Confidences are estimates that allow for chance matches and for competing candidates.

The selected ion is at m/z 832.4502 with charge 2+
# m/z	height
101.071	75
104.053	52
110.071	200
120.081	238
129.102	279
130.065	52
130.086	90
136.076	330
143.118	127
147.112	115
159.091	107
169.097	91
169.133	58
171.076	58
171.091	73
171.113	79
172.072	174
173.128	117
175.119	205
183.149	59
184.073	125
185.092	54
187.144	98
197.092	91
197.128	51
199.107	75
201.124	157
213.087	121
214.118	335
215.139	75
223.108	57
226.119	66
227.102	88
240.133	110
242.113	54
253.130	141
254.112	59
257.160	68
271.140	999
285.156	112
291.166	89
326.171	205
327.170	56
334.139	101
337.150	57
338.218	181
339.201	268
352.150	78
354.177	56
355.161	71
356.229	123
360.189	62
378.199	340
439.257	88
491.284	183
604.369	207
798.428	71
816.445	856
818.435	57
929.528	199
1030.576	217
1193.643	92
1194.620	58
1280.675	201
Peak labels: 129.102 [y1-H2O], 130.086 [y1-NH3], 136.076 [immonium Y], 143.118 [GI-CO internal], 147.112 [y1], 171.113 [GI internal], 172.072 [NG internal], 173.128 [IS-CO internal], 185.092 [PD-CO internal], 187.144 [TL-CO internal], 197.092 [b2-NH3], 197.128 [TL-H2O internal], 201.124 [IS internal], 213.087 [PD internal], 214.118 [b2], 215.139 [TL internal], 253.130 [b3-H2O], 254.112 [b3-NH3], 271.140 [b3], 285.156 [NGI internal], 291.166 [y3], 326.171 [LPD internal], 334.139 [SYT-H2O internal], 352.150 [SYT internal], 360.189 [y4-H2O], 378.199 [y4], 439.257 [LPDL internal], 491.284 [y5], 604.369 [y6], 798.428 [y8-H2O], 816.445 [y8], 929.528 [y9], 1030.576 [y10], 1193.643 [y11], 1280.675 [y12]
Proposed peptide: VNGISYTLPDLLSGSK 99%
PTMs: none
Molecular formula: C74H122N18O25
Precursor error: +1.8 ppm
Intensity explained: 70%
Bond coverage: 12 of 15
Source protein: Phosphatidylserine decarboxylase proenzyme 1, mitochondrial (PSD1, Q1K800)
Neutral mass: 1662.886 Da
Residues the ladder does not order: V1-N2, P9-D10, G14-S15

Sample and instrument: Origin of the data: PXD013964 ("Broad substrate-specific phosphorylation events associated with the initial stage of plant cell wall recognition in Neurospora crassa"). Sample source (organism): Neurospora crassa. The protease used was trypsin. For these measurements the instrument was Q Exactive.